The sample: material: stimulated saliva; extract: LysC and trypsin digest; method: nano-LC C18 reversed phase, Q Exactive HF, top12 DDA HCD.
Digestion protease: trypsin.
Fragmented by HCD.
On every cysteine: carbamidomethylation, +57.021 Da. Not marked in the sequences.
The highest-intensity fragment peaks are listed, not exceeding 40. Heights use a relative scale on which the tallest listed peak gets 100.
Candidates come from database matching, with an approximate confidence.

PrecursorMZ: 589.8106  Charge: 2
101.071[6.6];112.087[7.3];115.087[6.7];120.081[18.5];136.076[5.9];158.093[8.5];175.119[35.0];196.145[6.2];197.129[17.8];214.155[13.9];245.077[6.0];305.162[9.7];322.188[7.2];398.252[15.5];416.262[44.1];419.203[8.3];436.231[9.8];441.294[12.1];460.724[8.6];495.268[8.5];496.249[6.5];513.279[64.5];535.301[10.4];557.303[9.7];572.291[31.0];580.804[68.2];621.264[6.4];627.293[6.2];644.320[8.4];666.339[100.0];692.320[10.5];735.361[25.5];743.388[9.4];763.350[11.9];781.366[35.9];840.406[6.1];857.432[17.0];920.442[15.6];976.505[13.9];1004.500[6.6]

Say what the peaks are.
* 101.071 = a1
* 112.087 = R-NH3 immonium
* 120.081 = F immonium
* 158.093 = y1-NH3
* 175.119 = y1
* 214.155 = a2
* 305.162 = y2-NH3
* 322.188 = y2
* 398.252 = b3
* 419.203 = y3-NH3
* 436.231 = y3
* 460.724 = y7-NH3++
* 495.268 = b4-H2O
* 496.249 = b4-NH3
* 513.279 = b4
* 535.301 = y4
* 580.804 = precursor-H2O++
* 627.293 = b5-NH3
* 644.320 = b5
* 666.339 = y5
* 743.388 = b6
* 781.366 = y6
* 840.406 = b7-NH3
* 857.432 = b7
* 920.442 = y7-NH3
* 976.505 = a8
* 1004.500 = b8

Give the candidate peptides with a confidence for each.
QIRN(deam)MVNFR, probability 0.99